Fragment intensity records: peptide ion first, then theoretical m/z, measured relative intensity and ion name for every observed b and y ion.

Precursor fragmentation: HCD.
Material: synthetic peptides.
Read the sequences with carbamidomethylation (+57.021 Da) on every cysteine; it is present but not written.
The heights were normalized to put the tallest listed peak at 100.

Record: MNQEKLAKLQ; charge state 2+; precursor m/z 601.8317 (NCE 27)
147.076 100 y1
246.091 27 b2
260.160 54 y2
374.149 22 b3
388.255 33 y3
459.293 31 y4
472.255 5 b8++
479.290 23 y8++
503.192 25 b4
528.797 54 b9++
536.311 52 y9++
572.377 37 y5
631.287 6 b5
700.472 36 y6
744.371 30 b6
815.408 36 b7
829.514 30 y7
943.503 29 b8
957.573 18 y8
1056.587 56 b9
1071.616 9 y9

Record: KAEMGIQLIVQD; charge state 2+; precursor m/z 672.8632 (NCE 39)
134.045 74 y1
200.139 21 b2
262.103 80 y2
315.668 5 b6++
329.182 23 b3
361.172 15 y3
379.697 23 b7++
436.239 5 b8++
460.222 10 b4
517.244 33 b5
630.328 80 b6
758.387 100 b7
871.471 97 b8
984.555 36 b9
1083.623 8 b10

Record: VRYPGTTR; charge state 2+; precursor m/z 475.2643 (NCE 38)
175.119 46 y1
256.177 32 b2
419.240 16 b3
425.730 11 y7++
434.236 14 y4
531.289 100 y5
573.314 20 b5
674.362 17 b6
694.352 68 y6

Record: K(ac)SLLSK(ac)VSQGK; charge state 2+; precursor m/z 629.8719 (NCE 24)
147.113 22 y1
204.134 12 y2
258.145 42 b2
371.229 41 b3
419.225 36 y4
484.313 22 b4
518.293 23 y5
688.399 20 y6
775.431 100 y7
840.519 9 b7
888.515 55 y8
1001.599 46 y9
1088.631 22 y10